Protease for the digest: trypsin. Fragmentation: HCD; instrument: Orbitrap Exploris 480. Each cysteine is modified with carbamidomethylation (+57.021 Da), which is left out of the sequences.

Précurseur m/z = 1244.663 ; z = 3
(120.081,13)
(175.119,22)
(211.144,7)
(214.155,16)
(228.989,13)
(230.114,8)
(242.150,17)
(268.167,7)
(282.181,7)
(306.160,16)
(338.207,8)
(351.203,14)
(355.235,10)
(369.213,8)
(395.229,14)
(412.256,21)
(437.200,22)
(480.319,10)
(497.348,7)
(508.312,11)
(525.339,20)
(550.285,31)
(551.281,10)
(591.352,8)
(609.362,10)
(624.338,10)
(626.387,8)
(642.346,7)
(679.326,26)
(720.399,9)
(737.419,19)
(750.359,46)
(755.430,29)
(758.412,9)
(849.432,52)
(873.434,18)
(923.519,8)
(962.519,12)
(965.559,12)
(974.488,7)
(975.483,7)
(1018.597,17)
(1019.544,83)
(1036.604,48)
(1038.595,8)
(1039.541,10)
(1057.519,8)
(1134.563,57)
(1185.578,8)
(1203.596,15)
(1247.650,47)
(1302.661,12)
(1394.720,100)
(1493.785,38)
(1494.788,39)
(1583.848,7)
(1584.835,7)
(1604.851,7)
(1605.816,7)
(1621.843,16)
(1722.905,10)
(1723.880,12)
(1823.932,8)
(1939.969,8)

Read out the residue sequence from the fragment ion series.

The precursor appears at m/z 1244.663 with charge 3+; its neutral mass is 3730.967 Da.

y series (read from the C-terminus; start 19.018, water plus a proton):
y1 175.119: +156.101 = R
y2 306.160: +131.041 = M
y3 437.200: +131.040 = M
y4 550.285: +113.085 = L/I
y5 679.326: +129.041 = E
y6 750.359: +71.033 = A
y7 849.432: +99.073 = V
y8 962.519: +113.087 = L/I
y9 1019.544: +57.025 = G
y10 1134.563: +115.019 = D
y11 1247.650: +113.087 = L/I
y12 1394.720: +147.070 = F
y13 1493.785: +99.065 = V
y14 1621.843: +128.058 = Q
y15 1722.905: +101.062 = T
Subtract the last y ion from the whole peptide (MH+): 2009.07 = a gap, not read here

From the N-terminus, the b series, with one proton (1.007) as its origin:
b2 242.150: +241.143 = a gap, perhaps L/I + Q
b3 355.235: +113.085 = L/I
b4 412.256: +57.021 = G
b5 525.339: +113.083 = L/I
b6 626.387: +101.048 = T
b7 755.430: +129.043 = E
b9 965.559: +210.129 = a gap, perhaps L/I + P
b10 1036.604: +71.045 = A

b 1036.604 plus y 1722.905 differs from the neutral mass plus two protons by 973.47 = a gap, not read here

Partial sequence: [241.143]LGLTE[210.129]A[973.47]TQVFLDGLVAELMMR. I and L are not distinguished.

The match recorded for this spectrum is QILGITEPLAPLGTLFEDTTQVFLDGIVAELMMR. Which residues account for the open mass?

The gap of 241.143 is QI, calculated 241.143.
The gap of 210.129 is PL, calculated 210.137.
The gap of 973.47 is PLGTLFEDT, calculated 973.476.
Calculated mass 3730.957 Da; observed 3730.967 Da.

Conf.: 99%
Fragment assignments:
imm F 120.081
y1 175.119
internal PL 211.144
a2 214.155
internal TQ 230.114
b2 242.150
internal PLG 268.167
internal PLA 282.181
y2 306.160
b3-17 338.207
b3 355.235
internal PLGT 369.213
b4-17 395.229
b4 412.256
y3 437.200
a5 497.348
b5-17 508.312
b5 525.339
y4 550.285
b6-17 609.362
b6 626.387
y5 679.326
b7-18 737.419
y6 750.359
b7 755.430
y7 849.432
y8 962.519
b9 965.559
b10-18 1018.597
y9 1019.544
b10 1036.604
y10 1134.563
y11 1247.650
y12 1394.720
y13 1493.785
y13+i 1494.788
y14 1621.843
y15 1722.905
y16 1823.932